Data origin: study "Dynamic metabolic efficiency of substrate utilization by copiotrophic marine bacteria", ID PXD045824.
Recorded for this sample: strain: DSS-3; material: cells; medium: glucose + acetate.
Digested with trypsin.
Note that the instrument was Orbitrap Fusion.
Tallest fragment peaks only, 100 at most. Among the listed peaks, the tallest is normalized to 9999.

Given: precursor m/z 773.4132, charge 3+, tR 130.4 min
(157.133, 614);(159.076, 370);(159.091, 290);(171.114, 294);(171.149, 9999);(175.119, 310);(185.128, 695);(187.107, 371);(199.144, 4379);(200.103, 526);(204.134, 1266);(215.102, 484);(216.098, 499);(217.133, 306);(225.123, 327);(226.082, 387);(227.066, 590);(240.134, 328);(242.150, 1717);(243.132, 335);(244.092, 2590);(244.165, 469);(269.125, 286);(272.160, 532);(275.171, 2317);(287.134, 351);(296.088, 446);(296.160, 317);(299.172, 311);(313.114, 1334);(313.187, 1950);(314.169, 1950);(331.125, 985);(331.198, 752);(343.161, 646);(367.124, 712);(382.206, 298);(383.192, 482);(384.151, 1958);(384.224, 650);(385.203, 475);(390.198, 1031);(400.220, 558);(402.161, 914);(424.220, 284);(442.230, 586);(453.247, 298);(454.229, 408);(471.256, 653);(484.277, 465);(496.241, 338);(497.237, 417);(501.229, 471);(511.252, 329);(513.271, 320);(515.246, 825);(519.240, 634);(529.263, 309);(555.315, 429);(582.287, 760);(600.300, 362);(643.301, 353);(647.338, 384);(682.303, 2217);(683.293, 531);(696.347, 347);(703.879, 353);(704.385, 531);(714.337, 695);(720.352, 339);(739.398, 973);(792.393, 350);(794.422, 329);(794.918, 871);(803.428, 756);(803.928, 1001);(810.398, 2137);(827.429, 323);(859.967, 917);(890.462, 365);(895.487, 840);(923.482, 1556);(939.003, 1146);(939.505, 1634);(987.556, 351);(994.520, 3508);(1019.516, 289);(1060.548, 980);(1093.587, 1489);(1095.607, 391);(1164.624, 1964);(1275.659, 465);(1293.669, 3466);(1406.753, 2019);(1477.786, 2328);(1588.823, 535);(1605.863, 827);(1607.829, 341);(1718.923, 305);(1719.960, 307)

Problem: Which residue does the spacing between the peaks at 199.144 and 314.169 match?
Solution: Observed difference: 115.025. Matching residue: aspartate (D). Residue mass: 115.027.

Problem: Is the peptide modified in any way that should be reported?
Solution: No reportable modification.

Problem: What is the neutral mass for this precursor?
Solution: 2317.218 Da, obtained as 3 × (m/z − 1.00728).

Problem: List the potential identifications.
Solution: VVDQSALQAIEAVALKYEDAGK
Match probability: 99%

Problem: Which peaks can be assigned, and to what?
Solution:
157.133: int. AL-CO
159.076: int. SA
171.114: int. AV
171.149: a2
185.128: int. AL
187.107: y2-NH3
199.144: b2
200.103: int. QA
204.134: y2
215.102: int. VD
216.098: int. QS
225.123: int. IE-H2O
242.150: int. LQ
243.132: int. IE
244.092: int. DQ
269.125: int. QSA-H2O
272.160: int. SAL
275.171: y3
287.134: int. QSA
296.160: b3-H2O
313.114: int. DQS-H2O
313.187: int. ALQ
314.169: b3
331.125: int. DQS
343.161: int. VDQ
384.224: int. ALQA
390.198: y4
400.220: int. QSAL
402.161: int. DQSA
424.220: b4-H2O
442.230: b4
501.229: y5-H2O
511.252: b5-H2O
519.240: y5
529.263: b5
582.287: b6-H2O
600.300: b6
647.338: y12++
682.303: y6
703.879: y13++
704.385: y13++ isotope
739.398: y14++
792.393: y7-H2O
794.422: y15-H2O++
794.918: y15-NH3++
803.428: y15++
803.928: y15++ isotope
810.398: y7
859.967: y16++
895.487: y17++
923.482: y8
939.003: y18++
939.505: y18++ isotope
994.520: y9
1060.548: y20++
1093.587: y10
1164.624: y11
1275.659: y12-H2O
1293.669: y12
1406.753: y13
1477.786: y14
1588.823: y15-NH3
1718.923: y16

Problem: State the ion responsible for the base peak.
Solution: Ion a2 is the peak at m/z 171.149: the first 2 residues (VV), charge 1+, minus CO.

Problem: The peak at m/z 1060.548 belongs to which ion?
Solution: The ion y20++ accounts for m/z 1060.548: the last 20 residues (DQSALQAIEAVALKYEDAGK), charge 2+.

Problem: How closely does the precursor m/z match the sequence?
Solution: Calculated m/z: 773.4128; error: +0.5 ppm.